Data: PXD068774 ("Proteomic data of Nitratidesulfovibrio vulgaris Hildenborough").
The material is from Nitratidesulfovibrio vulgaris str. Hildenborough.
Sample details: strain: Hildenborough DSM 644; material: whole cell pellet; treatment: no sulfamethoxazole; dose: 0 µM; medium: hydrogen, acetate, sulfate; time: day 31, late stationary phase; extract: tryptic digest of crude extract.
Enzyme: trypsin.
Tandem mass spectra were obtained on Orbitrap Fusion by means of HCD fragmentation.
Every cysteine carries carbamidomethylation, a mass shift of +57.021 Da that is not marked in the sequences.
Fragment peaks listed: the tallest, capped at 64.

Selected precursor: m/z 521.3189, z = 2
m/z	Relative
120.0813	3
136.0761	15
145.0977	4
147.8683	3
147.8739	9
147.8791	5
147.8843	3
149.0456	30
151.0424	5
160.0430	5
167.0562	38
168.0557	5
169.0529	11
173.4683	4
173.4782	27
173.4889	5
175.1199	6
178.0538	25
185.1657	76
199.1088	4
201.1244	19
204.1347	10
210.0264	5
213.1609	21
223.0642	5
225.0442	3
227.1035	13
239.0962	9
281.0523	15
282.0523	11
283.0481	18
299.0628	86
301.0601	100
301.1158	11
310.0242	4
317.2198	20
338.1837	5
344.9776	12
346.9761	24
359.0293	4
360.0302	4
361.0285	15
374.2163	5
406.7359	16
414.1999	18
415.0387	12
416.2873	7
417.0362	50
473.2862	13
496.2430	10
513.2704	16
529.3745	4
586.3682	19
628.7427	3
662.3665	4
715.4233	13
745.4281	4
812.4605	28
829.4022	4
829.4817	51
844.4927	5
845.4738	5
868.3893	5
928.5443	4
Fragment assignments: 185.17 is a2+ | 204.13 is y2+ | 213.16 is b2+ | 301.12 is int(NGE) | 317.22 is y3+ | 406.74 is y8-NH3++ | 414.20 is int(NGEL) | 416.29 is y4+ | 496.24 is b5-NH3+ | 513.27 is b5+ | 529.37 is y5+ | 812.46 is y8-NH3+ | 829.48 is y8+ | 928.54 is y9+
Candidates, best first:
* LVNGELVIGK, very high
Formula: C47H84N12O14; Share of listed intensity explained: 29%; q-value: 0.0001; Observed mass: 1040.623 Da